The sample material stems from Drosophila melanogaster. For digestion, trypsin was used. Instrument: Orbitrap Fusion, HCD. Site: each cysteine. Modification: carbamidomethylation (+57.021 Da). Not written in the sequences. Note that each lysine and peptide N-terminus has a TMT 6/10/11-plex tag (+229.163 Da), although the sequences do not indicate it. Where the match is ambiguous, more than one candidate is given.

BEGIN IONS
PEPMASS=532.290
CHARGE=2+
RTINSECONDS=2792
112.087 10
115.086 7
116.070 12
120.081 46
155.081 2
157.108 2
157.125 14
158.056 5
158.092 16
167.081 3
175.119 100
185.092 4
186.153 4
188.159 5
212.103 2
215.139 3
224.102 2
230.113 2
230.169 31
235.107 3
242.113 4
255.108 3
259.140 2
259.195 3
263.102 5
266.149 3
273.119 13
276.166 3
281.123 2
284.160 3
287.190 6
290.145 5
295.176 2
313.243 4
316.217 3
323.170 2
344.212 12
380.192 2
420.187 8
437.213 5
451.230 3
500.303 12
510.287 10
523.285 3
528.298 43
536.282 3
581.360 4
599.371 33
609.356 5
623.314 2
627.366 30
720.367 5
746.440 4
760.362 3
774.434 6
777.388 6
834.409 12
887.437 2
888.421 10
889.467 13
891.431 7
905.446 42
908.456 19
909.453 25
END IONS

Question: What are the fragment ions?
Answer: 112.087 -> immonium R-NH3, 120.081 -> immonium F, 155.081 -> int GP, 157.108 -> y1-H2O, 158.092 -> y1-NH3, 167.081 -> int PS-H2O, 175.119 -> y1, 185.092 -> int PS, 224.102 -> int GPS-H2O, 230.169 -> tag ion, 235.107 -> int FD-CO, 242.113 -> int GPS, 259.195 -> a1, 263.102 -> int FD, 266.149 -> int PSV-H2O, 273.119 -> y2-NH3, 284.160 -> int PSV, 287.190 -> b1, 290.145 -> y2, 316.217 -> a2, 344.212 -> b2, 380.192 -> y7-H2O^2+, 420.187 -> y3-NH3, 437.213 -> y3, 500.303 -> a4, 510.287 -> b4-H2O, 523.285 -> prec-H2O^2+, 528.298 -> b4, 536.282 -> y4, 599.371 -> a5, 609.356 -> b5-H2O, 623.314 -> y5, 627.366 -> b5, 720.367 -> y6, 746.440 -> a6, 760.362 -> y7-NH3, 774.434 -> b6, 777.388 -> y7, 889.467 -> b7

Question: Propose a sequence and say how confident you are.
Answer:
#1 GGPSVFDR [0.99]

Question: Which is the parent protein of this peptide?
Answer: Mf5 protein (Mf, Q9VFC7), residues 197 to 204; number of other genes with the same peptide: 1.

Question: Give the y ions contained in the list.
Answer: y1, y2, y3, y4, y5, y6 and y7.